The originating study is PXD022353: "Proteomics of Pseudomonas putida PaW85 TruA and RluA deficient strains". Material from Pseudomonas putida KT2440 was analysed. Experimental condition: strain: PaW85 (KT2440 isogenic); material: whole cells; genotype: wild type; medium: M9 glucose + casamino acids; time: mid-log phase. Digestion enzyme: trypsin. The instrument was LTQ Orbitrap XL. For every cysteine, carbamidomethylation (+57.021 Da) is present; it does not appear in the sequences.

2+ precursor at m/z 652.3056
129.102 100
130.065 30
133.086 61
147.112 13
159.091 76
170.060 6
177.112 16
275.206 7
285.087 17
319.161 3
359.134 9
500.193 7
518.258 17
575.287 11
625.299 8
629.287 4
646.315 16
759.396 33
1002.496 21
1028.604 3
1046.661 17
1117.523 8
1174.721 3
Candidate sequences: {"WDGWLQAQGDK": "99%"}
Elemental formula: C59H82N16O18
Monoisotopic mass: 1302.5993 Da
Bonds covered: 8 of 10
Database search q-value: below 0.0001
From protein: Glutathione S-transferase family protein (PP_0335, Q88QZ9)
Residues: 127-137
Measured neutral mass: 1302.597 Da
Residues whose order the peaks leave open: A7-Q8, G9-D10
Fragment matches: {"129.102": "y1-18", "147.112": "y1", "159.091": "imm(W)", "319.161": "y3", "359.134": "b3", "518.258": "y5", "629.287": "y6-17", "646.315": "y6", "759.396": "y7", "1002.496": "y9", "1117.523": "y10"}